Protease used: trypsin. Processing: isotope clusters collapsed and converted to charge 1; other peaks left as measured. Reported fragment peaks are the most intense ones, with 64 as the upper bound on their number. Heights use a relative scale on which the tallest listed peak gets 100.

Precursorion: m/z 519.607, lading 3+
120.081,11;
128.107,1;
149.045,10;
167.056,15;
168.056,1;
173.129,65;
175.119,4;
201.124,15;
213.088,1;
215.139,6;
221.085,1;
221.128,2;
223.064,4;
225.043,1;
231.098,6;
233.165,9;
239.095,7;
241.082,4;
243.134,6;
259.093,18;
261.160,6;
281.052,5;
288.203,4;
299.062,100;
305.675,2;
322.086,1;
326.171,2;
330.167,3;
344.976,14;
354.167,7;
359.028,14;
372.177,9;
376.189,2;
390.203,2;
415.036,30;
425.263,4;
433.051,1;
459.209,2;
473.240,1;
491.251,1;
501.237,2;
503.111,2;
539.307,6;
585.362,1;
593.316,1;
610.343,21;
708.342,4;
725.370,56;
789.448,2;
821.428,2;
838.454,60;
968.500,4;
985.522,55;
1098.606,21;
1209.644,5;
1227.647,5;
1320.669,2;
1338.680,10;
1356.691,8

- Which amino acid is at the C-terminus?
  R = arginine.

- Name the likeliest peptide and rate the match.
  SLEELFLDANHIR [0.99]

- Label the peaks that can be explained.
  m/z 120.081: immonium F
m/z 173.129: a2
m/z 175.119: y1
m/z 201.124: b2
m/z 215.139: LE-28 internal
m/z 231.098: EE-28 internal
m/z 233.165: LF-28 internal
m/z 241.082: EE-18 internal
m/z 243.134: LE internal
m/z 259.093: EE internal
m/z 261.160: LF internal
m/z 288.203: y2
m/z 305.675: y5^2+
m/z 330.167: b3
m/z 354.167: LEE-18 internal
m/z 372.177: LEE internal
m/z 376.189: FLD internal
m/z 390.203: ELF internal
m/z 425.263: y3
m/z 459.209: b4
m/z 539.307: y4
m/z 593.316: y5-17
m/z 610.343: y5
m/z 708.342: y6-17
m/z 725.370: y6
m/z 821.428: y7-17
m/z 838.454: y7
m/z 968.500: y8-17
m/z 985.522: y8
m/z 1098.606: y9
m/z 1209.644: y10-18
m/z 1227.647: y10
m/z 1338.680: y11-18
m/z 1356.691: y11

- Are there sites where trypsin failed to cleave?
  There are none.

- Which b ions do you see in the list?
  b2, b3 and b4.